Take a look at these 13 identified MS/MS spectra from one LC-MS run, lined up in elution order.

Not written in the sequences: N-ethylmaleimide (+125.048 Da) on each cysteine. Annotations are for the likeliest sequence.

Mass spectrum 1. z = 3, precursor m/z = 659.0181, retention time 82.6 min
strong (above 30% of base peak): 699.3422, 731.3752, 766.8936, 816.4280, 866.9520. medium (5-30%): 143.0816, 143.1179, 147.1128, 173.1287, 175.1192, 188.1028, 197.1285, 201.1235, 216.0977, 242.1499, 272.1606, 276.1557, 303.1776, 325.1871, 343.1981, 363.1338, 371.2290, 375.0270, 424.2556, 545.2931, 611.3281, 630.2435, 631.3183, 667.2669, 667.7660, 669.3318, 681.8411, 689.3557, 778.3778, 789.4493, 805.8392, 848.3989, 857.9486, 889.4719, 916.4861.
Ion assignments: {"143.0816": "b2", "147.1128": "y1", "173.1287": "int. VT-28", "201.1235": "int. VT", "242.1499": "b3", "272.1606": "int. AVT", "276.1557": "y2", "325.1871": "b4-18", "343.1981": "b4", "371.2290": "int. AVTV", "424.2556": "b5-18", "545.2931": "y9^2", "611.3281": "y17^3", "631.3183": "y11^2", "681.8411": "y12^2", "731.3752": "y13^2", "766.8936": "y14^2", "816.4280": "y15^2", "848.3989": "y7", "857.9486": "y16-18^2", "866.9520": "y16^2", "916.4861": "y17^2"}
Ranking:
1) AAVTVAVTGDKIAKDEEEK via the M+1 peak (confidence 0.99)
From protein: Probable ubiquitin carboxyl-terminal hydrolase FAF (faf, P55824)

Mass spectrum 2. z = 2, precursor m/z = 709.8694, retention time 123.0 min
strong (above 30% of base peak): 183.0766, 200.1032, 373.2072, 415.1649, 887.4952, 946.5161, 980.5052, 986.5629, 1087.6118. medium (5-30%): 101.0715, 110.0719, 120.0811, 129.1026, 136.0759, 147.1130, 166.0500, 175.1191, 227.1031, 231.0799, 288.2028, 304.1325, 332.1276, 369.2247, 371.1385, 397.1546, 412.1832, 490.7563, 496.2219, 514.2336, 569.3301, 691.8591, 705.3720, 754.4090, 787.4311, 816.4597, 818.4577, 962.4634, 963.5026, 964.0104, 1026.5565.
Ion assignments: {"175.1191": "y1", "231.0799": "b2", "304.1325": "a3", "332.1276": "b3", "373.2072": "int. TTVA", "415.1649": "b4-18", "514.2336": "b5-18", "816.4597": "y7", "887.4952": "y8", "986.5629": "y9", "1087.6118": "y10"}
Ranking:
1) (+26)-M(ox)GTTVATNALLER (confidence 0.85)
Precursor mass error: +0.5 ppm

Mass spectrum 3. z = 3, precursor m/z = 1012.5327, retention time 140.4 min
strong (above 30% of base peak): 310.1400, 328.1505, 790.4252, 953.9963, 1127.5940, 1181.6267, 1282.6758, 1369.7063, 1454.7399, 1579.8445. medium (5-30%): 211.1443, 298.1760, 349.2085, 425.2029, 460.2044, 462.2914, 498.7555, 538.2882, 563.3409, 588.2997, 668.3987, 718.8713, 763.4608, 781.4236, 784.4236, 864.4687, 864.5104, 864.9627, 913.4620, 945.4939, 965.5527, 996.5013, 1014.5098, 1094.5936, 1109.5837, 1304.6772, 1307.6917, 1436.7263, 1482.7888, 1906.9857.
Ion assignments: {"211.1443": "int. IP", "298.1760": "int. PIS", "310.1400": "int. PTE-18", "328.1505": "int. PTE", "349.2085": "y3", "425.2029": "int. PTEP", "460.2044": "b4", "462.2914": "y4", "498.7555": "b9-18^2", "538.2882": "int. PTEPI", "563.3409": "y5", "588.2997": "b5", "718.8713": "b13-18^2", "763.4608": "y7", "781.4236": "y15-18^2", "784.4236": "b7", "790.4252": "y15^2", "864.5104": "y8", "913.4620": "b8", "953.9963": "y18^2", "965.5527": "y9", "996.5013": "b9-18", "1014.5098": "b9", "1094.5936": "y10", "1109.5837": "b10-18", "1127.5940": "b10", "1181.6267": "y11", "1282.6758": "y12", "1307.6917": "b12-18", "1369.7063": "y13", "1436.7263": "b13-18", "1454.7399": "b13", "1482.7888": "y14", "1579.8445": "y15", "1906.9857": "y18"}
Ranking:
1) TTEQKPVETIPTEPISTSETTTVTLTTK via the M+2 peak (confidence 0.99)
From protein: Short stop, isoform H (shot, A1Z9J3)

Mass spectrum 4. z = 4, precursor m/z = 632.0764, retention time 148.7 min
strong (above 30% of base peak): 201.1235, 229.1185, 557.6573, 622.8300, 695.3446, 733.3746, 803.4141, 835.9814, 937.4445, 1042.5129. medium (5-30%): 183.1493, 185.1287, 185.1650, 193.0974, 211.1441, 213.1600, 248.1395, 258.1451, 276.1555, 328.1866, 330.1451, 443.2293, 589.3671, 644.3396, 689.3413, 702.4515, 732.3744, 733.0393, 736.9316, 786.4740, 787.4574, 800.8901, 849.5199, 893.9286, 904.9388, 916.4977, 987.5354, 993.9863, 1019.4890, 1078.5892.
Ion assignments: {"183.1493": "int. LP-28", "185.1650": "int. VL-28", "201.1235": "a2", "211.1441": "int. LP", "213.1600": "int. VL", "229.1185": "b2", "258.1451": "y2-18", "276.1555": "y2", "328.1866": "b3", "695.3446": "y18^3", "733.0393": "y19^3", "733.3746": "y19^3 M+1", "800.8901": "y14^2", "803.4141": "y7", "893.9286": "y15^2", "937.4445": "y16^2", "993.9863": "y17^2", "1019.4890": "y9", "1042.5129": "y18^2"}
Ranking:
1) VEVLPISWHGHLHSEELGIDEK via the M+1 peak (confidence 0.99)
From protein: LD21067p (PAPLA1, Q9VLS7)

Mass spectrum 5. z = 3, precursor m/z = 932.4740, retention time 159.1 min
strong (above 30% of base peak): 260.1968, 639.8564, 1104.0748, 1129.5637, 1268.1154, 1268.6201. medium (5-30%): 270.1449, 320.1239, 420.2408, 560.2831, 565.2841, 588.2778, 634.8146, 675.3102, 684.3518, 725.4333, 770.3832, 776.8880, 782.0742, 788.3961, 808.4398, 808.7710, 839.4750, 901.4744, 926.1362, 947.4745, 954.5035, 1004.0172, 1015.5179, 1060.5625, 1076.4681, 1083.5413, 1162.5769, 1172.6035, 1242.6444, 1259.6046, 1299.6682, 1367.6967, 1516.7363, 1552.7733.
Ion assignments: {"260.1968": "y2", "320.1239": "b3-18", "420.2408": "y7^2", "560.2831": "a5", "565.2841": "b10^2", "588.2778": "b5", "634.8146": "y11^2", "675.3102": "b6", "684.3518": "y12^2", "725.4333": "y6", "770.3832": "b7-18", "776.8880": "y14^2", "788.3961": "b7", "839.4750": "y7", "901.4744": "b8", "926.1362": "precursor-18^3", "947.4745": "y17^2", "954.5035": "y8", "1004.0172": "y18^2", "1015.5179": "b9", "1060.5625": "y19^2", "1083.5413": "y9", "1104.0748": "y20^2", "1129.5637": "b10", "1172.6035": "y21^2", "1242.6444": "b11", "1259.6046": "b23-17^2", "1268.1154": "b23^2", "1268.6201": "y11", "1299.6682": "b12", "1367.6967": "y12", "1552.7733": "y14"}
Ranking:
1) YSSLHSILNNIGQVGQEDNPRPDLK via the M+1 peak (confidence 0.99)
From protein: HECT-type E3 ubiquitin transferase (Ube3a, Q9VTH1)

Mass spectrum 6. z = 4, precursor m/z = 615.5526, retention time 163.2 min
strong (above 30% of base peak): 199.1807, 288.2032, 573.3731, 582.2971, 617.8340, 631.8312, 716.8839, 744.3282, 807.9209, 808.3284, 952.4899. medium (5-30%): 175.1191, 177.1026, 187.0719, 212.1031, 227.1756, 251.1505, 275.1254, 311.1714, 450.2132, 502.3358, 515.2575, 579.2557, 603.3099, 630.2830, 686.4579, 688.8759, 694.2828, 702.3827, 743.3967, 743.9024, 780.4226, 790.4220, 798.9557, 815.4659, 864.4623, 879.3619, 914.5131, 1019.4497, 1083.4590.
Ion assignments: {"175.1191": "y1", "212.1031": "int. PN", "251.1505": "int. LH", "275.1254": "b2", "311.1714": "int. PNV", "450.2132": "y3", "515.2575": "y4-64", "579.2557": "y4", "582.2971": "b9^2", "630.2830": "y5-64", "631.8312": "b10^2", "694.2828": "y5", "716.8839": "b12^2", "744.3282": "y6-64", "790.4220": "b13^2", "808.3284": "y6", "879.3619": "y7", "952.4899": "b7", "1019.4497": "y9-64", "1083.4590": "y9"}
Ranking:
1) HHWQLHLPNVIGFANDEQM(ox)R via the M+1 peak (confidence 0.99)

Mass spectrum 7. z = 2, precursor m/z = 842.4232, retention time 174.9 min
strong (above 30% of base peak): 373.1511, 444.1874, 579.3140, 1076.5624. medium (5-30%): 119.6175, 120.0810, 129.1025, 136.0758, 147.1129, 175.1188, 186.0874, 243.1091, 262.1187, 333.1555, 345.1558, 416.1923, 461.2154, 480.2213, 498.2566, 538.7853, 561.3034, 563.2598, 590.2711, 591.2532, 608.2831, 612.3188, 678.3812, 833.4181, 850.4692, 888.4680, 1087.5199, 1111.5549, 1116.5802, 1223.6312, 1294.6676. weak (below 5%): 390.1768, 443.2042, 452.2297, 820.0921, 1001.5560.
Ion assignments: {"120.0810": "imm. F", "129.1025": "y1-18", "147.1129": "y1", "186.0874": "b2", "243.1091": "b3", "262.1187": "int. GGF", "333.1555": "int. GGFA", "373.1511": "b4-17", "390.1768": "b4", "443.2042": "b5-18", "444.1874": "b5-17", "461.2154": "b5", "498.2566": "int. PQ(deam)TAV", "538.7853": "y10^2", "561.3034": "y5-18", "579.3140": "y5", "590.2711": "b6-18", "591.2532": "b6-17", "608.2831": "b6", "612.3188": "y11^2", "678.3812": "y6", "833.4181": "precursor-18^2", "850.4692": "y8", "1076.5624": "y10", "1087.5199": "b11-18", "1223.6312": "y11", "1294.6676": "y12"}
Ranking:
1) QGGFAFPQ(deam)TAVPTSFK (confidence 0.95)
Precursor mass error: +0.8 ppm
From protein: GH01576p (msk, Q86NK4)

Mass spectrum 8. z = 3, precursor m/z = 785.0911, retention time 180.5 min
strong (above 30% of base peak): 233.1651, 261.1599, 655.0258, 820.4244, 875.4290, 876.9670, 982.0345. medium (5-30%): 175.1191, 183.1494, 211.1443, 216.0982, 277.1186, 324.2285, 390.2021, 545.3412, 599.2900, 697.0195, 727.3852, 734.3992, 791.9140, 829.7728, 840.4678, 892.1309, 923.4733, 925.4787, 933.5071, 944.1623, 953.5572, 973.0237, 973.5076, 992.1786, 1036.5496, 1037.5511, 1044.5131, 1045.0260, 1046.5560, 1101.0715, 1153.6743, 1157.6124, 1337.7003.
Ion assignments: {"175.1191": "y1", "183.1494": "int. PI-28", "211.1443": "int. PI", "233.1651": "a2", "261.1599": "b2", "277.1186": "int. FE", "324.2285": "int. PIL", "390.2021": "b3", "599.2900": "y5", "655.0258": "y18^3", "727.3852": "y6", "734.3992": "y13^2", "791.9140": "y14^2", "820.4244": "y15^2", "840.4678": "y7", "876.9670": "y16^2", "933.5071": "y17^2", "953.5572": "y8", "973.0237": "y18-18^2", "982.0345": "y18^2", "1037.5511": "y19-18^2", "1046.5560": "y19^2", "1153.6743": "y10"}
Ranking:
1) IFEPILGDNAESILLKGEHTR via the M+1 peak (confidence 0.99)
From protein: DNA polymerase delta catalytic subunit (PolD1, P54358)

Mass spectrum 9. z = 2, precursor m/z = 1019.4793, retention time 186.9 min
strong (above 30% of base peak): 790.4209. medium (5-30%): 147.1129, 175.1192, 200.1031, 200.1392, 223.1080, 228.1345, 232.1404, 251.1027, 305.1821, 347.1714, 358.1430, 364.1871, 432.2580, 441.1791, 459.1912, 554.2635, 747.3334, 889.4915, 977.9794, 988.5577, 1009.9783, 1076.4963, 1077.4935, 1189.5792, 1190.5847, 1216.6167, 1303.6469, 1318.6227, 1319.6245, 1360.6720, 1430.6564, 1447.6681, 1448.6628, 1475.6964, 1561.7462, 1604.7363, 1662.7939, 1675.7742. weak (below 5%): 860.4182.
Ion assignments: {"147.1129": "y1", "200.1392": "a2", "228.1345": "b2", "305.1821": "y3", "347.1714": "a3", "358.1430": "b3-17", "459.1912": "b4-17", "747.3334": "y6", "860.4182": "y7", "1009.9783": "precursor-17^2", "1076.4963": "y9", "1077.4935": "y9 M+1", "1189.5792": "y10", "1190.5847": "y10 M+1", "1318.6227": "y11", "1319.6245": "y11 M+1", "1447.6681": "y12", "1448.6628": "y12 M+1"}
Ranking:
1) QVM(ox)TLEEIDTLCVDSAK via the M+2 peak (confidence 0.85)
2) Q(deam)VM(ox)TLEEIDTLCVDSAK via the M+1 peak (confidence 0.05)

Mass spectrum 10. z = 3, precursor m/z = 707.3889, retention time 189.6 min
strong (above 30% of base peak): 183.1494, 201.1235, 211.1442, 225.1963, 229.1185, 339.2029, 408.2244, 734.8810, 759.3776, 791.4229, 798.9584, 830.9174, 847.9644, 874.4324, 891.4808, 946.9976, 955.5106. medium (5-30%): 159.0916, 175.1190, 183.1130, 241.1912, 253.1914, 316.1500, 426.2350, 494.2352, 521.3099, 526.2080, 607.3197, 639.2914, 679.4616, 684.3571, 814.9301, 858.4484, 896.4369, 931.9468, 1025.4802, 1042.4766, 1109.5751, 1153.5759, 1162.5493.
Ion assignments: {"159.0916": "imm. W", "175.1190": "y1", "183.1130": "int. SI-18", "183.1494": "a2", "201.1235": "int. SI", "211.1442": "b2", "339.2029": "b3", "408.2244": "b4-18", "426.2350": "b4", "521.3099": "b5-18", "684.3571": "y11^2", "734.8810": "y12^2", "759.3776": "y6", "791.4229": "y13^2", "847.9644": "y14^2", "891.4808": "y15^2", "896.4369": "y7", "946.9976": "y16-17^2", "955.5106": "y16^2", "1025.4802": "y8", "1153.5759": "y9"}
Ranking:
1) (+26)-LAQSILTTLKEHPEAWTR (confidence 0.85)
Precursor mass error: +1.1 ppm
From protein: Exportin-1 (emb, Q9TVM2)

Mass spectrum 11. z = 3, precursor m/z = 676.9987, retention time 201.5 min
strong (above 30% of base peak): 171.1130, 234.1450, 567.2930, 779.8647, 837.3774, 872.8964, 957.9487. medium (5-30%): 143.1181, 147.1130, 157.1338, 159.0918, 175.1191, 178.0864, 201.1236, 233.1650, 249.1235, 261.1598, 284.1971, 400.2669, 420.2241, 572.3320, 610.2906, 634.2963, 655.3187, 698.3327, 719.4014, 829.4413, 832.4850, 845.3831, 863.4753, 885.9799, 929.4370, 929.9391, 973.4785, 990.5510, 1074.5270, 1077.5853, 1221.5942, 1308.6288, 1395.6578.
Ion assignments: {"143.1181": "a2", "147.1130": "y1", "159.0918": "imm. W", "171.1130": "b2", "234.1450": "y2", "249.1235": "int. FT", "284.1971": "b3", "420.2241": "y3", "567.2930": "y4", "698.3327": "y11^2", "779.8647": "y12^2", "837.3774": "y13^2", "845.3831": "y6", "872.8964": "y14^2", "929.4370": "y15^2", "929.9391": "y15^2 M+1", "957.9487": "y16^2", "973.4785": "y7", "1074.5270": "y8", "1221.5942": "y9", "1308.6288": "y10", "1395.6578": "y11"}
Ranking:
1) IGIADYSSFTKYDFWSK via the M+1 peak (confidence 0.99)
From protein: FI22513p1 (Pdpr, Q9W4K8)

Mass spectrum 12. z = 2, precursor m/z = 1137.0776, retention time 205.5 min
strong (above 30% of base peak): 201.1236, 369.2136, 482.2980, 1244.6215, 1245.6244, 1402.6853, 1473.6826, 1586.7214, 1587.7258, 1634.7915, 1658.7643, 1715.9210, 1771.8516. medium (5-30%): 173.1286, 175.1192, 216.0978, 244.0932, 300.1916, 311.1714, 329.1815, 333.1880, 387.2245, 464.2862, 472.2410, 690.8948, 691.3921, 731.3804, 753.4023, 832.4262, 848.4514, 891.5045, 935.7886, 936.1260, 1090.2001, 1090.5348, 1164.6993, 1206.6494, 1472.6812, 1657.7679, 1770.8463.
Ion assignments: {"173.1286": "a2", "175.1192": "y1", "201.1236": "b2", "300.1916": "b3", "333.1880": "y3", "369.2136": "b4-18", "387.2245": "b4", "482.2980": "b5-18", "731.3804": "y7", "832.4262": "y8", "1244.6215": "y12", "1245.6244": "y12 M+1", "1472.6812": "y13", "1473.6826": "y13 M+1", "1586.7214": "y14", "1587.7258": "y14 M+1", "1657.7679": "y15", "1658.7643": "y15 M+1", "1770.8463": "y16", "1771.8516": "y16 M+1"}
Ranking:
1) SIVSILANCPSEVTNANVSAR via the M+3 peak (confidence 0.95)
From protein: Centaurin-gamma-1A (CenG1A, Q9NGC3)

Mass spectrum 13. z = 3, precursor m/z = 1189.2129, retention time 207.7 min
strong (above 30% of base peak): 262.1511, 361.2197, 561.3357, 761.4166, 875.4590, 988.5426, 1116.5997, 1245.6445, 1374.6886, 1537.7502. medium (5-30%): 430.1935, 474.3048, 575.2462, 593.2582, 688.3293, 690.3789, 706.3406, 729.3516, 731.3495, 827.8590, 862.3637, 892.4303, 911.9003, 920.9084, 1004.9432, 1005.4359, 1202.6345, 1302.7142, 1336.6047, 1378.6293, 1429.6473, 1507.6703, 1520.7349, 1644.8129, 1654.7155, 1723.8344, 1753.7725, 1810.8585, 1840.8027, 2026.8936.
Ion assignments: {"262.1511": "y2", "361.2197": "y3", "430.1935": "b5", "474.3048": "y4", "561.3357": "y5", "575.2462": "b6-18", "593.2582": "b6", "688.3293": "b7-18", "690.3789": "y6", "706.3406": "b7", "761.4166": "y7", "827.8590": "b14^2", "875.4590": "y8", "911.9003": "b16-18^2", "920.9084": "b16^2", "988.5426": "y9", "1004.9432": "b17-18^2", "1005.4359": "b17-17^2", "1116.5997": "y10", "1245.6445": "y11", "1336.6047": "y22^2", "1374.6886": "y12", "1378.6293": "b12", "1429.6473": "y23^2", "1507.6703": "b13", "1520.7349": "y13-17", "1537.7502": "y13", "1654.7155": "b14", "1723.8344": "y14", "1753.7725": "b15", "1810.8585": "y15", "1840.8027": "b16", "2026.8936": "b17"}
Ranking:
1) GATEAYLWDKNEEM(ox)VSWYEEQINAESIVSR via the M+2 peak (confidence 0.99)
From protein: Acetyl-CoA carboxylase, isoform A (Acc, A1Z784)

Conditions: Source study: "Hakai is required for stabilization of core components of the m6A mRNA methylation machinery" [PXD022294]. Taxon: Drosophila melanogaster. Experimental condition: strain: S2R+; material: cells; genotype: control knockdown (lacZ dsRNA). Peptides were produced with trypsin as the protease. Setup: Q Exactive Plus, HCD.